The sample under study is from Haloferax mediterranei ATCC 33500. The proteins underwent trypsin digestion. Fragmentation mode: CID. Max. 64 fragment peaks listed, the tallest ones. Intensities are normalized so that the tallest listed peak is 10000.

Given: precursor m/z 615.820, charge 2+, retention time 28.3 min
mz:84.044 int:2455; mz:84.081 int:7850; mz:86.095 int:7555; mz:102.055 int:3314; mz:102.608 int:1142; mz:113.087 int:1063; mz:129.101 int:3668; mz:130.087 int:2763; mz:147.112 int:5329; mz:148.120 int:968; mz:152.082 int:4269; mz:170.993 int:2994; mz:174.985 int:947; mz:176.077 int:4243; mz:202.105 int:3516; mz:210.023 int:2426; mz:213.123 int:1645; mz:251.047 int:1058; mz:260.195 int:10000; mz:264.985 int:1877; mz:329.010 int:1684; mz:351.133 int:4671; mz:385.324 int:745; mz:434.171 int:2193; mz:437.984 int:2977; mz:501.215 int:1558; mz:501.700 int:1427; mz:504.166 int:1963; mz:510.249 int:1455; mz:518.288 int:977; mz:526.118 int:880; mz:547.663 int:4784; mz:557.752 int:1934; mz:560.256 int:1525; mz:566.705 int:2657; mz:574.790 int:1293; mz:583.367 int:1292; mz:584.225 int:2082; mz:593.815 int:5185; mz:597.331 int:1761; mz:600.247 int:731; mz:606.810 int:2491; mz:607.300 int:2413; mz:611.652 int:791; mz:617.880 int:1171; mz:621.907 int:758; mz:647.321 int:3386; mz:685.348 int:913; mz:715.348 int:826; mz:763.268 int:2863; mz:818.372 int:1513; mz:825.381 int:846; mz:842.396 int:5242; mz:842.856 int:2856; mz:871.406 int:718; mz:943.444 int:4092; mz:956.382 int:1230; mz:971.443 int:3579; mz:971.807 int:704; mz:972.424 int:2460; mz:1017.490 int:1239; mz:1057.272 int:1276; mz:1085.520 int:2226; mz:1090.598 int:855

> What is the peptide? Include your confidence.
1. GRQEIEEELK (prob. 99%)

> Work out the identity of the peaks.
y1 at 147.11 | y2 at 260.20 | y5 at 647.32 | b7 at 842.40 | b8 at 971.44 | y1-H2O at 129.10 | y1-NH3 at 130.09 | a8 at 943.44 | precursor-H2O^2 at 606.81 | precursor-NH3^2 at 607.30 | int EIEE at 501.22 | Imm-E-H2O at 84.04 | Imm-K-NH3 at 84.08 | Imm-L/I at 86.10 | Imm-E at 102.06

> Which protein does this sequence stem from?
Sec-independent protein translocase protein TatA (tatA, I3R3D3), residues 50 to 59.

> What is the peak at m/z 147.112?
m/z 147.112, ion y1, the last residue (K), charge 1+.